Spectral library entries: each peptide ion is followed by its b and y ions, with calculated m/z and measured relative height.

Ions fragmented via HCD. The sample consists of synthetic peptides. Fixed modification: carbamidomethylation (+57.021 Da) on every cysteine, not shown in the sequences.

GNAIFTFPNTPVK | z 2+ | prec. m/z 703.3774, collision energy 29
(147.113, 600) [y_1]
(172.072, 2900) [b_2]
(243.109, 9999) [b_3]
(246.181, 100) [y_2]
(328.192, 1899) [y_6²⁺]
(343.234, 1500) [y_3]
(356.193, 2099) [b_4]
(444.282, 300) [y_4]
(503.261, 600) [b_5]
(525.785, 300) [y_9²⁺]
(558.325, 200) [y_5]
(604.309, 300) [b_6]
(655.377, 5297) [y_6]
(751.377, 200) [b_7]
(802.446, 2900) [y_7]
(903.493, 4799) [y_8]
(1050.562, 9398) [y_9]
(1163.646, 1100) [y_10]
(1234.683, 200) [y_11]

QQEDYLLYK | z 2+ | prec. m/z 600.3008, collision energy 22
(147.113, 3889) [y_1]
(257.124, 1944) [b_2]
(310.176, 9999) [y_2]
(423.260, 7221) [y_3]
(472.242, 555) [y_7²⁺]
(536.344, 5000) [y_4]
(699.408, 3610) [y_5]
(814.435, 4167) [y_6]
(943.477, 5834) [y_7]

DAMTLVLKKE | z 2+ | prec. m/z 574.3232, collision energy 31
(148.060, 1800) [y_1]
(187.071, 6000) [b_2]
(276.155, 6601) [y_2]
(308.705, 200) [y_5²⁺]
(318.112, 4699) [b_3]
(365.247, 500) [y_6²⁺]
(404.250, 5200) [y_3]
(415.771, 3000) [y_7²⁺]
(419.159, 5000) [b_4]
(481.291, 7299) [y_8²⁺]
(516.810, 2700) [y_9²⁺]
(517.334, 6401) [y_4]
(532.244, 3401) [b_5]
(616.403, 8700) [y_5]
(631.312, 2099) [b_6]
(729.487, 7299) [y_6]
(744.396, 400) [b_7]
(830.535, 9999) [y_7]
(961.575, 2700) [y_8]
(1000.586, 500) [b_9]

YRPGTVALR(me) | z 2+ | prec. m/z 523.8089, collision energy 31
(189.135, 2800) [y_1]
(320.172, 3401) [b_2]
(364.227, 2199) [y_7²⁺]
(373.203, 300) [b_7²⁺]
(373.256, 200) [y_3]
(429.745, 100) [b_8²⁺]
(442.277, 600) [y_8²⁺]
(472.324, 300) [y_4]
(573.372, 300) [y_5]
(575.294, 100) [b_5]
(630.393, 500) [y_6]
(674.362, 400) [b_6]
(727.446, 9999) [y_7]
(745.399, 1200) [b_7]
(858.483, 1999) [b_8]

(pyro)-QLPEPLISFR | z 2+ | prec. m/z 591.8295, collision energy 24
(322.176, 900) [b_3]
(366.724, 2300) [y_6²⁺]
(409.219, 2900) [y_3]
(451.219, 600) [b_4]
(479.771, 9999) [y_8²⁺]
(522.303, 1000) [y_4]
(548.271, 200) [b_5]
(635.388, 200) [y_5]
(661.356, 1000) [b_6]
(732.440, 4899) [y_6]
(774.440, 300) [b_7]
(861.483, 400) [y_7]
(958.536, 200) [y_8]

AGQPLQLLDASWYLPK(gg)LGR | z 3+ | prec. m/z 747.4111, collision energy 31
(129.066, 900) [b_2]
(175.119, 200) [y_1]
(232.140, 500) [y_2]
(257.124, 1500) [b_3]
(342.711, 2700) [y_5²⁺]
(345.224, 400) [y_3]
(354.177, 200) [b_4]
(399.253, 900) [y_6²⁺]
(467.261, 300) [b_5]
(573.825, 200) [y_8²⁺]
(587.362, 300) [y_4]
(595.320, 300) [b_6]
(617.341, 100) [y_9²⁺]
(684.415, 9999) [y_5]
(708.404, 300) [b_7]
(710.373, 100) [y_11²⁺]
(766.915, 100) [y_12²⁺]
(797.499, 2600) [y_6]
(821.488, 400) [b_8]
(823.457, 200) [y_13²⁺]
(887.486, 200) [y_14²⁺]
(936.515, 200) [b_9]
(960.562, 2500) [y_7]
(992.554, 1600) [y_16²⁺]
(1007.552, 400) [b_10]
(1094.584, 300) [b_11]
(1146.642, 900) [y_8]
(1233.674, 800) [y_9]
(1280.663, 100) [b_12]
(1304.711, 400) [y_10]
(1419.738, 700) [y_11]
(1532.822, 300) [y_12]
(1645.906, 200) [y_13]

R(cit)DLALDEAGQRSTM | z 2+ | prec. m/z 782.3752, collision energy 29
(150.058, 500) [y_1]
(251.106, 800) [y_2]
(273.119, 1200) [b_2]
(338.138, 300) [y_3]
(386.203, 2099) [b_3]
(457.241, 1100) [b_4]
(494.239, 1800) [y_4]
(554.259, 300) [y_10²⁺]
(570.325, 200) [b_5]
(589.777, 200) [y_11²⁺]
(613.810, 200) [b_11²⁺]
(622.298, 900) [y_5]
(646.319, 300) [y_12²⁺]
(679.319, 5097) [y_6]
(685.352, 300) [b_6]
(703.833, 200) [y_13²⁺]
(750.356, 4299) [y_7]
(879.399, 3999) [y_8]
(994.426, 9999) [y_9]
(1107.510, 7001) [y_10]
(1178.547, 4299) [y_11]
(1226.612, 200) [b_11]
(1291.631, 1600) [y_12]
(1406.658, 1100) [y_13]

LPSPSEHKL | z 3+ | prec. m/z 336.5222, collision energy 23
(132.102, 300) [y_1]
(211.144, 500) [b_2]
(260.197, 700) [y_2]
(298.176, 600) [b_3]
(355.695, 5097) [y_6²⁺]
(397.256, 800) [y_3]
(399.211, 3701) [y_7²⁺]
(438.732, 1100) [b_8²⁺]
(447.738, 9999) [y_8²⁺]
(482.261, 800) [b_5]
(526.298, 300) [y_4]
(613.330, 1000) [y_5]
(710.383, 7001) [y_6]
(797.415, 2500) [y_7]

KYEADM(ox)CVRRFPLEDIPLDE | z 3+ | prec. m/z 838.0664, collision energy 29
(148.060, 5639) [y_1]
(263.087, 8202) [y_2]
(292.166, 1025) [b_2]
(376.171, 513) [y_3]
(421.208, 513) [b_3]
(473.224, 9999) [y_4]
(586.308, 1795) [y_5]
(607.272, 769) [b_5]
(879.946, 513) [y_14²⁺]
(906.432, 513) [b_14²⁺]
(963.945, 9230) [b_15²⁺]
(1020.487, 4101) [b_16²⁺]
(1046.495, 513) [y_17²⁺]
(1111.017, 1025) [y_18²⁺]
(1125.556, 1025) [b_18²⁺]
(1192.548, 1282) [y_19²⁺]

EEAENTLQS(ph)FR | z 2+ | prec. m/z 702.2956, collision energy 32
(175.119, 8398) [y_1]
(259.092, 9999) [b_2]
(322.187, 5400) [y_2]
(330.130, 3501) [b_3]
(489.186, 5000) [y_3]
(730.328, 4699) [y_5]
(831.376, 5497) [y_6]
(945.419, 4799) [y_7]
(1074.462, 2300) [y_8]
(1145.499, 3899) [y_9]

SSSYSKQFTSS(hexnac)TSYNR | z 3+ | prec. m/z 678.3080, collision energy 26
(539.257, 100) [y_4]
(640.294, 200) [b_6]
(768.352, 100) [b_7]
(915.421, 9999) [b_8]

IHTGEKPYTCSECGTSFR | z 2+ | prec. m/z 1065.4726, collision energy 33
(175.119, 700) [y_1]
(251.150, 4499) [b_2]
(322.187, 400) [y_2]
(352.198, 1800) [b_3]
(409.219, 400) [y_3]
(510.267, 500) [y_4]
(538.262, 1200) [b_5]
(567.289, 400) [y_5]
(666.357, 1300) [b_6]
(727.319, 700) [y_6]
(732.798, 200) [y_12²⁺]
(796.845, 600) [y_13²⁺]
(856.362, 300) [y_7]
(889.877, 400) [y_15²⁺]
(940.401, 2400) [y_16²⁺]
(943.394, 700) [y_8]
(1008.931, 2099) [y_17²⁺]
(1103.424, 900) [y_9]
(1204.472, 1000) [y_10]
(1367.536, 500) [y_11]
(1464.588, 9999) [y_12]
(1592.683, 1200) [y_13]
(1721.726, 300) [y_14]
(1778.747, 1100) [y_15]
(1879.795, 1100) [y_16]

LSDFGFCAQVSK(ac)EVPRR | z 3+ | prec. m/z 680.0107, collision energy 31
(175.119, 400) [y_1]
(201.123, 900) [b_2]
(316.150, 1000) [b_3]
(428.273, 200) [y_3]
(457.264, 200) [y_7²⁺]
(506.799, 300) [y_8²⁺]
(527.341, 400) [y_4]
(570.828, 500) [y_9²⁺]
(606.346, 1300) [y_10²⁺]
(686.362, 3999) [y_11²⁺]
(759.896, 2900) [y_12²⁺]
(788.407, 9999) [y_13²⁺]
(861.941, 6699) [y_14²⁺]
(913.521, 200) [y_7]
(919.454, 7099) [y_15²⁺]
(962.970, 6498) [y_16²⁺]